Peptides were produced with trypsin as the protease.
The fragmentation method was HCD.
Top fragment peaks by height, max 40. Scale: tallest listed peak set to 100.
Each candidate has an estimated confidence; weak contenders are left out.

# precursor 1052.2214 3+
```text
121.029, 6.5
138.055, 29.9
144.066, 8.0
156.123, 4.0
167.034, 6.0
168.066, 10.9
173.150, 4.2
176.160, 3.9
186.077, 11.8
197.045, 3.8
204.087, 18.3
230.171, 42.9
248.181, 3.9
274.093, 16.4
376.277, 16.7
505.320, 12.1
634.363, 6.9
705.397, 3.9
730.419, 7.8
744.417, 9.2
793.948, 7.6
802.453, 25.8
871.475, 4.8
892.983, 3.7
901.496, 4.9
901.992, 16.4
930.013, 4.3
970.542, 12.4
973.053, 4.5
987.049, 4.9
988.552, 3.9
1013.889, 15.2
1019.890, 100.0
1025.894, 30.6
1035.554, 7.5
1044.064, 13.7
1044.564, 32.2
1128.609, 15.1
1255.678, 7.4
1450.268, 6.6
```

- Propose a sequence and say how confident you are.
  (+229.16)-GSGREEEK(+229.16)GVVTNGLDVS(+79.97)PAEEK(+229.16)
Estimated confidence: near certain

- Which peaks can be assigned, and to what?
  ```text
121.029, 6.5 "?"
138.055, 29.9 "?"
144.066, 8.0 "?"
156.123, 4.0 "?"
167.034, 6.0 "?"
168.066, 10.9 "?"
173.150, 4.2 "?"
176.160, 3.9 "?"
186.077, 11.8 "?"
197.045, 3.8 "?"
204.087, 18.3 "?"
230.171, 42.9 "whole tag"
248.181, 3.9 "?"
274.093, 16.4 "?"
376.277, 16.7 "y1"
505.320, 12.1 "y2"
634.363, 6.9 "y3"
705.397, 3.9 "y4"
730.419, 7.8 "?"
744.417, 9.2 "b10++"
793.948, 7.6 "b11++"
802.453, 25.8 "y5"
871.475, 4.8 "y6-H3PO4"
892.983, 3.7 "b13-NH3++"
901.496, 4.9 "b13++"
901.992, 16.4 "?"
930.013, 4.3 "b14++"
970.542, 12.4 "y7-H3PO4"
973.053, 4.5 "?"
987.049, 4.9 "?"
988.552, 3.9 "?"
1013.889, 15.2 "?"
1019.890, 100.0 "?"
1025.894, 30.6 "?"
1035.554, 7.5 "b16-NH3++"
1044.064, 13.7 "b16++"
1044.564, 32.2 "b16++ isotope"
1128.609, 15.1 "?"
1255.678, 7.4 "y10-H3PO4"
1450.268, 6.6 "?"
```

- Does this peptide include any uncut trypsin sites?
  2 (after R4 and K8).

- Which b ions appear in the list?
  b10, b11, b13, b14 and b16.

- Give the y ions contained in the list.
  y1, y2, y3, y4 and y5.